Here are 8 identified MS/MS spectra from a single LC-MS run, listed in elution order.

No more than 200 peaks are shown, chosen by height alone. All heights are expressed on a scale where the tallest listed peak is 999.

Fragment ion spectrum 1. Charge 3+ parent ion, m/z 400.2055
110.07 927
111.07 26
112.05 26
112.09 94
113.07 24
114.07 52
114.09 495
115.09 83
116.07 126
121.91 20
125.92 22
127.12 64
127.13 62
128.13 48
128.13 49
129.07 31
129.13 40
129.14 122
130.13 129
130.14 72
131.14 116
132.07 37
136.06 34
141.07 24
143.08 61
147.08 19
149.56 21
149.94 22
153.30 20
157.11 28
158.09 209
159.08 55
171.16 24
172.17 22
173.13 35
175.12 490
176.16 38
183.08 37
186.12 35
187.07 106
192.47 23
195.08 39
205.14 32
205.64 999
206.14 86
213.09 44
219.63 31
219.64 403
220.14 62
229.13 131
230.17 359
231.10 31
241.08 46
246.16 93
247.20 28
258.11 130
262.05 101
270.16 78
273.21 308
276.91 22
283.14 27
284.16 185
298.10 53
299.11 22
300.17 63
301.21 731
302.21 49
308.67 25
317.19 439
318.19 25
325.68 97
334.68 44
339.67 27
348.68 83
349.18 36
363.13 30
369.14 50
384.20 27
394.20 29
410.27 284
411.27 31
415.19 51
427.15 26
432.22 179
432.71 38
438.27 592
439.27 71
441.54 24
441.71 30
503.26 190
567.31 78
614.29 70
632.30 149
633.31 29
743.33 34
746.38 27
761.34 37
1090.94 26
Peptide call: [TMT6plex]-AHEEAN[Deamidated]AAR - confident, 99%
From protein: U4/U6 small nuclear ribonucleoprotein Prp3 (PRPF3, O43395); Residues the ladder does not order: none
Annotated peaks:
* 110.07 = immonium H
* 111.07 = immonium H iso1
* 112.09 = immonium R-NH3
* 115.09 = internal AA-CO
* 127.12 = reporter
* 127.13 = reporter
* 128.13 = reporter
* 128.13 = reporter
* 129.13 = reporter
* 129.14 = reporter
* 130.13 = reporter
* 130.14 = reporter
* 131.14 = reporter
* 143.08 = internal AA
* 157.11 = y1-H2O
* 158.09 = y1-NH3
* 159.08 = internal AN[Deamidated]-CO
* 175.12 = y1
* 187.07 = internal AN[Deamidated]
* 219.64 = b2^2
* 220.14 = b2^2 iso1
* 229.13 = y2-NH3
* 230.17 = intact tag
* 246.16 = y2
* 258.11 = internal AN[Deamidated]A
* 273.21 = a1
* 284.16 = b3^2
* 300.17 = y3-NH3
* 301.21 = b1
* 302.21 = b1 iso1
* 317.19 = y3
* 318.19 = y3 iso1
* 339.67 = b4-H2O^2
* 348.68 = b4^2
* 349.18 = b4^2 iso1
* 384.20 = b5^2
* 394.20 = precursor-H2O^3
* 410.27 = a2
* 411.27 = a2 iso1
* 415.19 = y4-NH3
* 432.22 = y4
* 432.71 = b6-H2O^2
* 438.27 = b2
* 439.27 = b2 iso1
* 441.71 = b6^2
* 503.26 = y5
* 567.31 = b3
* 614.29 = y6-H2O
* 632.30 = y6
* 633.31 = y6 iso1
* 743.33 = y7-H2O
* 761.34 = y7

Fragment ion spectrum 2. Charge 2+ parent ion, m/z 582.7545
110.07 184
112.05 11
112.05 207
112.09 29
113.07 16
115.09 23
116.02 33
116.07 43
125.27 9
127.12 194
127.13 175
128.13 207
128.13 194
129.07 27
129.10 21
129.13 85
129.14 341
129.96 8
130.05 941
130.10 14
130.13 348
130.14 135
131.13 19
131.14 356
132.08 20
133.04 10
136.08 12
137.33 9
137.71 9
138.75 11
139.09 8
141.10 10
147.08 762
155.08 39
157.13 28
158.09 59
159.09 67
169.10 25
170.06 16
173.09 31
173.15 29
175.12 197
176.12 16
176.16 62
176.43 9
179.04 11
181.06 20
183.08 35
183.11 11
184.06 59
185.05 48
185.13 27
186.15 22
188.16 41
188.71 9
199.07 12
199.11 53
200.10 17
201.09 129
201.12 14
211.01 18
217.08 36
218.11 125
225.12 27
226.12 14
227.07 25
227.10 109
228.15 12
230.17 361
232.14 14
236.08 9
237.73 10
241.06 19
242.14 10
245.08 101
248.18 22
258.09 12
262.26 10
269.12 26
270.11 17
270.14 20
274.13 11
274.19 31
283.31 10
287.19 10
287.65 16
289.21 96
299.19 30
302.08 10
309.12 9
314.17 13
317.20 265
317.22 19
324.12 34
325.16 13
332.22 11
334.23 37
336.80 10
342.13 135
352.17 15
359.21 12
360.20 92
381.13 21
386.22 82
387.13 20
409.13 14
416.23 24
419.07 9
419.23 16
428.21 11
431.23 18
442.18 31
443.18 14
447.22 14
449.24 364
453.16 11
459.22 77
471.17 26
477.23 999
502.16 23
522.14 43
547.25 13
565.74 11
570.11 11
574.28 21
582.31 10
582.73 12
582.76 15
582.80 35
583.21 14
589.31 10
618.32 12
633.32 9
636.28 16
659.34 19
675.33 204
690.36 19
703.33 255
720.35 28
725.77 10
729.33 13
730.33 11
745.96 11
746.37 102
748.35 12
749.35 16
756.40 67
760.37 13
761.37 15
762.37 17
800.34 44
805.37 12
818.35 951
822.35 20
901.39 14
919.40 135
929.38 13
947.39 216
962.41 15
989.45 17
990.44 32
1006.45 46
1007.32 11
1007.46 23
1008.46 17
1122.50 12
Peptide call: [TMT6plex]-SC[Carbamidomethyl]PEDEAQ - confident, 99%
From protein: Chromobox protein homolog 3 (CBX3, Q13185); Residues the ladder does not order: none
Annotated peaks:
* 127.12 = reporter
* 127.13 = reporter
* 128.13 = reporter
* 128.13 = reporter
* 129.07 = y1-H2O
* 129.13 = reporter
* 129.14 = reporter
* 130.13 = reporter
* 130.14 = reporter
* 131.13 = reporter
* 131.14 = reporter
* 133.04 = immonium C(cam)
* 147.08 = y1
* 199.11 = internal PE-CO
* 200.10 = y2-H2O
* 201.09 = y2-NH3
* 217.08 = internal ED-CO
* 218.11 = y2
* 227.07 = internal ED-H2O
* 227.10 = internal PE
* 230.17 = intact tag
* 245.08 = internal ED
* 258.09 = internal C[Carbamidomethyl]P
* 289.21 = a1
* 317.20 = b1
* 324.12 = internal PED-H2O
* 342.13 = internal PED
* 387.13 = internal C[Carbamidomethyl]PE
* 449.24 = a2
* 459.22 = b2-H2O
* 471.17 = internal PEDE
* 477.23 = b2
* 502.16 = internal C[Carbamidomethyl]PED
* 574.28 = b3
* 675.33 = a4
* 703.33 = b4
* 800.34 = b5-H2O
* 818.35 = b5
* 919.40 = a6
* 929.38 = b6-H2O
* 947.39 = b6

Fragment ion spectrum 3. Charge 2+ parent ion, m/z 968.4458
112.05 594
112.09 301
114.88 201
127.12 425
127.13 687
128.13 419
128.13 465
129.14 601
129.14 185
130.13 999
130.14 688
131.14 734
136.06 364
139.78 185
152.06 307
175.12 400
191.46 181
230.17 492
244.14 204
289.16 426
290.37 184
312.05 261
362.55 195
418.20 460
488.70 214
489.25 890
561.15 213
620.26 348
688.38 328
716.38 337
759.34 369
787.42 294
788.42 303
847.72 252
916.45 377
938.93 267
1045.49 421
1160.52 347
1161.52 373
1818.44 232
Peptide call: [TMT6plex]-SGDNLAEEN[Deamidated]SRDENR - probable, 90%
From protein: Oxysterol-binding protein-related protein 3 (OSBPL3, Q9H4L5); Residues the ladder does not order: S1-D3, N4-L5, S10-D12
Annotated peaks:
* 112.09 = immonium R-NH3
* 127.12 = reporter
* 127.13 = reporter
* 128.13 = reporter
* 128.13 = reporter
* 129.14 = reporter
* 129.14 = reporter
* 130.13 = reporter
* 130.14 = reporter
* 131.14 = reporter
* 175.12 = y1
* 230.17 = intact tag
* 244.14 = internal SR
* 289.16 = y2
* 418.20 = y3
* 489.25 = b3
* 688.38 = a5
* 716.38 = b5
* 759.34 = y6-NH3
* 787.42 = b6
* 916.45 = b7
* 1045.49 = b8
* 1160.52 = b9
* 1161.52 = b9 iso1

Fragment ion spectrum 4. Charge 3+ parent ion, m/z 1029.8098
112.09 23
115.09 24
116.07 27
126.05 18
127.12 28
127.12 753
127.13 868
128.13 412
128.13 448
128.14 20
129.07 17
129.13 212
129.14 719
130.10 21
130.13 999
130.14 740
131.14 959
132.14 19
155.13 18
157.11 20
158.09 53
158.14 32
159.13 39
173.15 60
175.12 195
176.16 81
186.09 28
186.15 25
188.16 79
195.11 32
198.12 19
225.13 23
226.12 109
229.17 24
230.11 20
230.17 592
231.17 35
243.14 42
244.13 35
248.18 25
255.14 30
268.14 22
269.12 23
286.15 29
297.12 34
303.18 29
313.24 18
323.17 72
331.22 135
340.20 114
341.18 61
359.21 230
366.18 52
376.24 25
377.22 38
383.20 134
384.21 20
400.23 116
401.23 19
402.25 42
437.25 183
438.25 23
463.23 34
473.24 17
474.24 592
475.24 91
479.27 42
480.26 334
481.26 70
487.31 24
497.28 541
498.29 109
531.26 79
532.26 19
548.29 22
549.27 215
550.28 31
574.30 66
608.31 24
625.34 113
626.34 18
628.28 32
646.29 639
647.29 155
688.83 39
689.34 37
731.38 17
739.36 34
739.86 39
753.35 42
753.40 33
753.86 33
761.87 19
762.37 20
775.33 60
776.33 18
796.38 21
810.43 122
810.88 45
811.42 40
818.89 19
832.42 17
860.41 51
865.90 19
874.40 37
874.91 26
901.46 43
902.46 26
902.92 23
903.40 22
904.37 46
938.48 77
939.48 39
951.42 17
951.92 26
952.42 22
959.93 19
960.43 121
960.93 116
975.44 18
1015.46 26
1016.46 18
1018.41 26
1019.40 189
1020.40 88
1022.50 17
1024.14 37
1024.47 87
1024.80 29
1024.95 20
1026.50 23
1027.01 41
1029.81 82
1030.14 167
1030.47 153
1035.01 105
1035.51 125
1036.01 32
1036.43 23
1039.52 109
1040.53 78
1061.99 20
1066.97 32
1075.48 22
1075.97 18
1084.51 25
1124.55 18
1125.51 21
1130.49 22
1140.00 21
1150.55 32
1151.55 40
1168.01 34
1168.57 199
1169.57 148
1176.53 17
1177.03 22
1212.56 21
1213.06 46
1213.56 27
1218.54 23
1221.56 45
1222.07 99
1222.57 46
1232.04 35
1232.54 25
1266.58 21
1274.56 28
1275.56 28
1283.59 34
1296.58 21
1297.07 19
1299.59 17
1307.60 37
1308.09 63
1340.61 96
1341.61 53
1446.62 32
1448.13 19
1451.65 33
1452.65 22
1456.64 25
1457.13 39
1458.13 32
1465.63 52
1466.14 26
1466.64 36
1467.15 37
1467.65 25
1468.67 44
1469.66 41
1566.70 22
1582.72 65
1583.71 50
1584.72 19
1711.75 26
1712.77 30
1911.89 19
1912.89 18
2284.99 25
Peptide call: [TMT6plex]-EDGN[Deamidated]EEDK[TMT6plex]ENQGDETQGQQPPQR - confident, 99%
From protein: Y-box-binding protein 1 (YBX1, P67809); Residues the ladder does not order: Q16-G17
Annotated peaks:
* 112.09 = immonium R-NH3
* 127.12 = reporter
* 127.12 = reporter
* 127.13 = reporter
* 128.13 = reporter
* 128.13 = reporter
* 128.14 = reporter
* 129.13 = reporter
* 129.14 = reporter
* 130.13 = reporter
* 130.14 = reporter
* 131.14 = reporter
* 132.14 = reporter iso1
* 157.11 = y1-H2O
* 158.09 = y1-NH3
* 175.12 = y1
* 186.09 = internal QG
* 195.11 = internal PP
* 198.12 = internal QP-CO
* 226.12 = internal QP
* 230.11 = internal TQ
* 230.17 = intact tag
* 231.17 = intact tag iso1
* 286.15 = y2-NH3
* 303.18 = y2
* 323.17 = internal QPP
* 331.22 = a1
* 359.21 = b1
* 383.20 = y3-NH3
* 384.21 = y3-NH3 iso1
* 400.23 = y3
* 401.23 = y3 iso1
* 474.24 = b2
* 475.24 = b2 iso1
* 479.27 = y4-H2O
* 480.26 = y4-NH3
* 481.26 = y4-NH3 iso1
* 487.31 = internal K[TMT6plex]E
* 497.28 = y4
* 498.29 = y4 iso1
* 531.26 = b3
* 532.26 = b3 iso1
* 608.31 = y5-NH3
* 625.34 = y5
* 626.34 = y5 iso1
* 628.28 = b4-H2O
* 646.29 = b4
* 647.29 = b4 iso1
* 688.83 = b8^2
* 689.34 = b8^2 iso1
* 731.38 = internal EEDK[TMT6plex]
* 753.35 = b9^2
* 753.40 = y6
* 753.86 = b9^2 iso1
* 775.33 = b5
* 776.33 = b5 iso1
* 874.40 = b11^2
* 874.91 = b11^2 iso1
* 902.92 = b12^2
* 904.37 = b6
* 938.48 = y8
* 939.48 = y8 iso1
* 951.42 = b13-H2O^2
* 951.92 = b13-NH3^2
* 952.42 = b13-NH3^2 iso1
* 960.43 = b13^2
* 960.93 = b13^2 iso1
* 1019.40 = b7
* 1020.40 = b7 iso1
* 1022.50 = y9-NH3
* 1024.14 = precursor-NH3^3
* 1024.47 = precursor-NH3^3 iso1
* 1024.80 = precursor-NH3^3 iso2
* 1024.95 = b14^2
* 1026.50 = y16-NH3^2
* 1027.01 = y16-NH3^2 iso1
* 1029.81 = precursor^3
* 1030.14 = precursor^3 iso1
* 1030.47 = precursor^3 iso2
* 1035.01 = y16^2
* 1035.51 = y16^2 iso1
* 1036.01 = y16^2 iso2
* 1039.52 = y9
* 1040.53 = y9 iso1
* 1066.97 = b15-NH3^2
* 1075.48 = b15^2
* 1075.97 = b15^2 iso1
* 1130.49 = b16-H2O^2
* 1150.55 = y10-H2O
* 1151.55 = y10-H2O iso1
* 1168.01 = b17^2
* 1168.57 = y10
* 1169.57 = y10 iso1
* 1212.56 = y19-H2O^2
* 1213.06 = y19-NH3^2
* 1213.56 = y19-NH3^2 iso1
* 1221.56 = y19^2
* 1232.04 = b18^2
* 1232.54 = b18^2 iso1
* 1283.59 = y11
* 1307.60 = y21^2
* 1308.09 = y21^2 iso1
* 1340.61 = y12
* 1341.61 = y12 iso1
* 1451.65 = y13-NH3
* 1452.65 = y13-NH3 iso1
* 1468.67 = y13
* 1469.66 = y13 iso1
* 1582.72 = y14
* 1583.71 = y14 iso1
* 1584.72 = y14 iso2
* 1711.75 = y15
* 1712.77 = y15 iso1

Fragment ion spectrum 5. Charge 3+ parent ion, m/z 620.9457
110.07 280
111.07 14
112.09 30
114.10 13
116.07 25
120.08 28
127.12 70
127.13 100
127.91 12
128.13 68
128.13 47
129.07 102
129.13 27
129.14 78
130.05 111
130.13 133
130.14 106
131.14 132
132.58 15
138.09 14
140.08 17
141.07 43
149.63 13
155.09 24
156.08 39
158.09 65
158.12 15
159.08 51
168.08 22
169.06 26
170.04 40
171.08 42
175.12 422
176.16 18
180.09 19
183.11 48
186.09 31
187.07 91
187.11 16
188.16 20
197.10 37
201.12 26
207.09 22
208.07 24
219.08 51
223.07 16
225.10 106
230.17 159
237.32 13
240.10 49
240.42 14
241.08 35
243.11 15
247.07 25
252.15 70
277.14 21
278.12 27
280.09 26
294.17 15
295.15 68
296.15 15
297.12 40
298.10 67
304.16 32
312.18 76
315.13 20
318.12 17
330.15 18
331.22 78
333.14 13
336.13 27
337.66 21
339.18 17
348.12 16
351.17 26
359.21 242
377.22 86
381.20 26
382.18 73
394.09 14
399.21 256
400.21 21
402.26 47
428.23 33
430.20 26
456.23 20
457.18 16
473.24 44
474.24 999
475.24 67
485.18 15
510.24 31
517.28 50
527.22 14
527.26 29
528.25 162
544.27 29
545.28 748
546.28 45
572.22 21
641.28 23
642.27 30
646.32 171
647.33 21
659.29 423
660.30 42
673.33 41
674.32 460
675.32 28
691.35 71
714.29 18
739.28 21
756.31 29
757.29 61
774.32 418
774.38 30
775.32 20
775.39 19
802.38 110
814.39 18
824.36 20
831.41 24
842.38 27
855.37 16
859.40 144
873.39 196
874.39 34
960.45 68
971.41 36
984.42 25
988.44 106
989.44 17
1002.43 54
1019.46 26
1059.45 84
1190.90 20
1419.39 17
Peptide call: [TMT6plex]-EN[Deamidated]AEQGEVDMESHR - confident, 99%
From protein: CD99 antigen (CD99, P14209); Residues the ladder does not order: none
Annotated peaks:
* 110.07 = immonium H
* 111.07 = immonium H iso1
* 112.09 = immonium R-NH3
* 127.12 = reporter
* 127.13 = reporter
* 128.13 = reporter
* 128.13 = reporter
* 129.13 = reporter
* 129.14 = reporter
* 130.13 = reporter
* 130.14 = reporter
* 131.14 = reporter
* 158.09 = y1-NH3
* 159.08 = internal N[Deamidated]A-CO
* 175.12 = y1
* 186.09 = internal QG
* 187.07 = internal N[Deamidated]A
* 197.10 = internal SH-CO
* 207.09 = internal SH-H2O
* 219.08 = internal DM-CO
* 225.10 = internal SH
* 230.17 = intact tag
* 247.07 = internal DM
* 294.17 = y2-H2O
* 295.15 = y2-NH3
* 296.15 = y2-NH3 iso1
* 297.12 = internal EQG-H2O
* 312.18 = y2
* 315.13 = internal EQG
* 330.15 = y5^2
* 331.22 = a1
* 348.12 = internal MES
* 359.21 = b1
* 381.20 = y3-H2O
* 382.18 = y3-NH3
* 399.21 = y3
* 400.21 = y3 iso1
* 456.23 = b2-H2O
* 474.24 = b2
* 475.24 = b2 iso1
* 485.18 = internal MESH
* 510.24 = y4-H2O
* 517.28 = a3
* 527.26 = b3-H2O
* 528.25 = y4
* 545.28 = b3
* 546.28 = b3 iso1
* 641.28 = y5-H2O
* 642.27 = y5-NH3
* 646.32 = a4
* 647.33 = a4 iso1
* 659.29 = y5
* 660.30 = y5 iso1
* 674.32 = b4
* 675.32 = b4 iso1
* 756.31 = y6-H2O
* 757.29 = y6-NH3
* 774.32 = y6
* 774.38 = a5
* 775.32 = y6 iso1
* 775.39 = a5 iso1
* 802.38 = b5
* 831.41 = a6
* 842.38 = b6-NH3
* 855.37 = y7-H2O
* 859.40 = b6
* 873.39 = y7
* 874.39 = y7 iso1
* 960.45 = a7
* 971.41 = b7-NH3
* 984.42 = y8-H2O
* 988.44 = b7
* 989.44 = b7 iso1
* 1002.43 = y8
* 1059.45 = y9

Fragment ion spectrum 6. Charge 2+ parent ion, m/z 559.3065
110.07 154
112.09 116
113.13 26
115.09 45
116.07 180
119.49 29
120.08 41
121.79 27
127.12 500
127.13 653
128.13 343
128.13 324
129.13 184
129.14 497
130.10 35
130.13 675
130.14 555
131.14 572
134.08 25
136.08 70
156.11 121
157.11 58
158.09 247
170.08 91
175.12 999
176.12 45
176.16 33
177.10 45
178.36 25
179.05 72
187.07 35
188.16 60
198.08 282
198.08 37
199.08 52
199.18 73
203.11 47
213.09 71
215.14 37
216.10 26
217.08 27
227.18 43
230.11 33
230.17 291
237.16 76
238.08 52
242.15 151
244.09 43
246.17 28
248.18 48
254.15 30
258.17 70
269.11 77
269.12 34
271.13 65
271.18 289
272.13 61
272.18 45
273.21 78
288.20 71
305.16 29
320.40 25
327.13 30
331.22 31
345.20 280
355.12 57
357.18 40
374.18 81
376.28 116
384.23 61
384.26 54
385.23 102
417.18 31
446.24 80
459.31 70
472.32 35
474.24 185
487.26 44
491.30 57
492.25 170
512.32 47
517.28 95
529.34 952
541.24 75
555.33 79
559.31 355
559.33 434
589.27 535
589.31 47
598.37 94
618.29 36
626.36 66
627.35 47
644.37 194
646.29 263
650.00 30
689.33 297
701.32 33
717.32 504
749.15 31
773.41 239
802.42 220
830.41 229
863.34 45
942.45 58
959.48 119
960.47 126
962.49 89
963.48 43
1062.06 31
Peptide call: [TMT6plex]-DEN[Deamidated]GALIR - confident, 99%
Residues the ladder does not order: none
Annotated peaks:
* 112.09 = immonium R-NH3
* 127.12 = reporter
* 127.13 = reporter
* 128.13 = reporter
* 128.13 = reporter
* 129.13 = reporter
* 129.14 = reporter
* 130.13 = reporter
* 130.14 = reporter
* 131.14 = reporter
* 157.11 = y1-H2O
* 158.09 = y1-NH3
* 175.12 = y1
* 176.12 = y1 iso1
* 199.18 = internal LI-CO
* 227.18 = internal LI
* 230.17 = intact tag
* 242.15 = internal GAL
* 244.09 = internal N[Deamidated]GA
* 271.18 = y2-NH3
* 272.18 = y2-NH3 iso1
* 288.20 = y2
* 345.20 = b1
* 357.18 = internal N[Deamidated]GAL
* 384.26 = y3-NH3
* 446.24 = a2
* 472.32 = y4
* 474.24 = b2
* 512.32 = y5-NH3
* 529.34 = y5
* 589.27 = b3
* 618.29 = a4
* 627.35 = y6-NH3
* 644.37 = y6
* 646.29 = b4
* 689.33 = a5
* 717.32 = b5
* 773.41 = y7
* 802.42 = a6
* 830.41 = b6

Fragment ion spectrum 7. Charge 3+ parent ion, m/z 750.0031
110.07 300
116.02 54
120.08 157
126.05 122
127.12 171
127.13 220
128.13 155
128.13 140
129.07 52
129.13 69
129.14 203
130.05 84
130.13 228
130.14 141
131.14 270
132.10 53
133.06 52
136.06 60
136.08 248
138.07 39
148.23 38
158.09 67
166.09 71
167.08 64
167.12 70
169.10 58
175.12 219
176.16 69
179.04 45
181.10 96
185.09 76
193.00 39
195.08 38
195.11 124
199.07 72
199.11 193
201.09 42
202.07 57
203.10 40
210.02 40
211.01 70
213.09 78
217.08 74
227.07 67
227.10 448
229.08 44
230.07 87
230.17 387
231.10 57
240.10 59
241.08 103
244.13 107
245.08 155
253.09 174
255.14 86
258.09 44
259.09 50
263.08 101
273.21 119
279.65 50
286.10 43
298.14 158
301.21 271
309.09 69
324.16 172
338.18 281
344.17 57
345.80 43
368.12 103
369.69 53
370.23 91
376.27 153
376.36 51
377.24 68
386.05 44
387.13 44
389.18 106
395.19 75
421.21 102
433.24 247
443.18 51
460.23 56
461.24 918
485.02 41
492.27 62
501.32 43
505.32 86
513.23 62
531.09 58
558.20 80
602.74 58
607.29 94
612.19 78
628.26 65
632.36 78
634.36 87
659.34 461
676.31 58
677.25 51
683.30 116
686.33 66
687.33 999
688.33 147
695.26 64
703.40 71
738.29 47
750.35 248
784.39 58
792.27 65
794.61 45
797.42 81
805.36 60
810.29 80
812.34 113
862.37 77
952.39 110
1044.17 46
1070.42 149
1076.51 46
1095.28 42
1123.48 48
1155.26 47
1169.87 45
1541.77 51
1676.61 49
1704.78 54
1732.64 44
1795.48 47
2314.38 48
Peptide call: [TMT6plex]-AC[Carbamidomethyl]PEPPPEAPTEDDHDEL - probable, 90%
From protein: Glucosidase 2 subunit beta (PRKCSH, P14314); Residues the ladder does not order: P3-E4, P5-A9, P10-D13, H15-E17
Annotated peaks:
* 110.07 = immonium H
* 127.12 = reporter
* 127.13 = reporter
* 128.13 = reporter
* 128.13 = reporter
* 129.13 = reporter
* 129.14 = reporter
* 130.13 = reporter
* 130.14 = reporter
* 131.14 = reporter
* 132.10 = y1
* 230.17 = intact tag
* 273.21 = a1
* 298.14 = internal PEA
* 301.21 = b1
* 324.16 = internal PEP
* 368.12 = internal DDH
* 387.13 = internal C[Carbamidomethyl]PE
* 395.19 = internal PPEA
* 421.21 = internal PEPP
* 433.24 = a2
* 443.18 = internal PTED
* 461.24 = b2
* 513.23 = y4
* 558.20 = internal PTEDD
* 628.26 = y5
* 659.34 = a4
* 687.33 = b4
* 688.33 = b4 iso1
* 695.26 = internal PTEDDH
* 1070.42 = y9

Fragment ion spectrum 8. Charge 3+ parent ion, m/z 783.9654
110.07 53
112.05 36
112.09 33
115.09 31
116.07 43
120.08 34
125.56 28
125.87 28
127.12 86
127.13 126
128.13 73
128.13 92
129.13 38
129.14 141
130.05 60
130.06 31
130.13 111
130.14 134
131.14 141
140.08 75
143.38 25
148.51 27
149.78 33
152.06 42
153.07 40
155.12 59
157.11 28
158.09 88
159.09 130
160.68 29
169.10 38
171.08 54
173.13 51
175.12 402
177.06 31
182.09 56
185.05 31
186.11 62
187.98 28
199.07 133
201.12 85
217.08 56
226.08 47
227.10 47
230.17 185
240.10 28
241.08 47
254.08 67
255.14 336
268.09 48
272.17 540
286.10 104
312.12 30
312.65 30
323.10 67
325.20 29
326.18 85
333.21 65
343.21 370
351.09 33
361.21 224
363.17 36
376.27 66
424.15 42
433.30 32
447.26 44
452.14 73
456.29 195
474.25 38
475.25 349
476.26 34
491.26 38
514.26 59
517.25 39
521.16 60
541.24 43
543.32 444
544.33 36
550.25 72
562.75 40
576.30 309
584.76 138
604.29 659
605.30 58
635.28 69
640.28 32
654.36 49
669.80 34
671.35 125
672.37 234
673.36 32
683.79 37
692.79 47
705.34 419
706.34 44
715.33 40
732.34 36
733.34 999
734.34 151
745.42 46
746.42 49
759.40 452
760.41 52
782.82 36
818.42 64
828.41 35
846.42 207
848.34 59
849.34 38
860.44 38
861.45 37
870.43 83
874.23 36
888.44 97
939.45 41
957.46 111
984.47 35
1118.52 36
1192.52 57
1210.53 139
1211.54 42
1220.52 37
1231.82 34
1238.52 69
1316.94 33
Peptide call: [TMT6plex]-MNEEIS[Phospho]S[Phospho]DS[Phospho]ESESLAPR - confident, 98%
From protein: U3 small nucleolar RNA-interacting protein 2 (RRP9, O43818); Residues the ladder does not order: S6-S9
Annotated peaks:
* 112.09 = immonium R-NH3
* 127.12 = reporter
* 127.13 = reporter
* 128.13 = reporter
* 128.13 = reporter
* 129.13 = reporter
* 129.14 = reporter
* 130.13 = reporter
* 130.14 = reporter
* 131.14 = reporter
* 157.11 = y1-H2O
* 158.09 = y1-NH3
* 169.10 = internal AP
* 173.13 = internal SL-CO
* 175.12 = y1
* 199.07 = internal ES-H2O
* 201.12 = internal SL
* 217.08 = internal ES
* 230.17 = intact tag
* 255.14 = y2-NH3
* 272.17 = y2
* 325.20 = y3-H2O
* 326.18 = y3-NH3
* 333.21 = a1
* 343.21 = y3
* 361.21 = b1
* 447.26 = a2
* 456.29 = y4
* 475.25 = b2
* 476.26 = b2 iso1
* 543.32 = y5
* 544.33 = y5 iso1
* 576.30 = a3
* 604.29 = b3
* 605.30 = b3 iso1
* 654.36 = y6-H2O
* 672.37 = y6
* 673.36 = y6 iso1
* 705.34 = a4
* 715.33 = b4-H2O
* 733.34 = b4
* 734.34 = b4 iso1
* 759.40 = y7
* 818.42 = a5
* 828.41 = b5-H2O
* 846.42 = b5
* 870.43 = y8-H2O
* 888.44 = y8
* 957.46 = y9-H3PO4

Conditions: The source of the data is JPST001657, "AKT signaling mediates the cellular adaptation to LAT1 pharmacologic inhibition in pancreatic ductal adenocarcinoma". Organism(s): Homo sapiens. The study asks how pancreatic cancer cells adapt to pharmacologic inhibition of the amino acid transporter LAT1. MIA PaCa-2 cells were treated with the LAT1 inhibitor JPH203, and a second experiment combined it with the AKT inhibitor MK-2206. Each experiment is one TMT-multiplexed set: the phosphoproteomics set was enriched by IMAC and run as several fractions, and the combination set was run as two runs. Experimental condition: strain: MIA PaCa-2; material: cells. The proteins were cleaved with trypsin. MS used: Q Exactive.